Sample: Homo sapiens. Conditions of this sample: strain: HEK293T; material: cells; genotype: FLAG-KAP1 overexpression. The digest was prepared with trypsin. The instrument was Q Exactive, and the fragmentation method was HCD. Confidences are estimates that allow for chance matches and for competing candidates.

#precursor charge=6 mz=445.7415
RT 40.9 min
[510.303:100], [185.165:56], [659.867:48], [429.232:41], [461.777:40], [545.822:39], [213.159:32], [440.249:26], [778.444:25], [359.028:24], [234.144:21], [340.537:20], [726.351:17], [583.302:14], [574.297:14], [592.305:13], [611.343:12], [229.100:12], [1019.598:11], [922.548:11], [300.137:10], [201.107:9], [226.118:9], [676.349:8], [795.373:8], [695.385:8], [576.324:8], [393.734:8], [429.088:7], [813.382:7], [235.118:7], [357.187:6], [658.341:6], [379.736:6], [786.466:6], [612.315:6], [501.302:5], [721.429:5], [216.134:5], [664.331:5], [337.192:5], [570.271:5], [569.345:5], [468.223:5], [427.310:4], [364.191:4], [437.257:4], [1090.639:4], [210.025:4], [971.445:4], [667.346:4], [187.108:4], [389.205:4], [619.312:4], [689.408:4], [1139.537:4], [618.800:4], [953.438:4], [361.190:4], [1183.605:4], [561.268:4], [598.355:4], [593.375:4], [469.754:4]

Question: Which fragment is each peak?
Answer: 185.165: a2, 201.107: internal PM-28, 213.159: b2, 216.134: y2-18, 226.118: internal GPA, 229.100: internal PM, 234.144: y2, 300.137: internal APM, 340.537: y10^3+, 357.187: internal AER, 440.249: y13^3+, 461.777: y9^2+, 468.223: internal PAPMA, 469.754: b9^2+, 501.302: y5, 510.303: y10^2+, 545.822: y11^2+, 569.345: b5, 576.324: internal PPRAPG, 583.302: b12-18^2+, 592.305: b12^2+, 598.355: y6, 611.343: y12^2+, 659.867: y13^2+, 667.346: b14-18^2+, 676.349: b14^2+, 695.385: y14^2+, 922.548: y9, 1019.598: y10, 1090.639: y11, 1183.605: b12

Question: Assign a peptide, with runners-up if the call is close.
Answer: IVAERPGTNSTGPAPMAPPRAPGPLSK (99%)

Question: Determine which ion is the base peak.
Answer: Identity of m/z 510.303: y10^2+ - the last 10 residues (PPRAPGPLSK), charge 2+.

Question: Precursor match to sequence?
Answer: The error is -2.5 ppm relative to the theoretical m/z of 445.7426.

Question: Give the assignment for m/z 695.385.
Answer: That's y14^2+ at m/z 695.385, in other words the last 14 residues (APMAPPRAPGPLSK), charge 2+.

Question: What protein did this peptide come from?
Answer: Transcription intermediary factor 1-beta (TRIM28, Q13263), residues 408 to 434.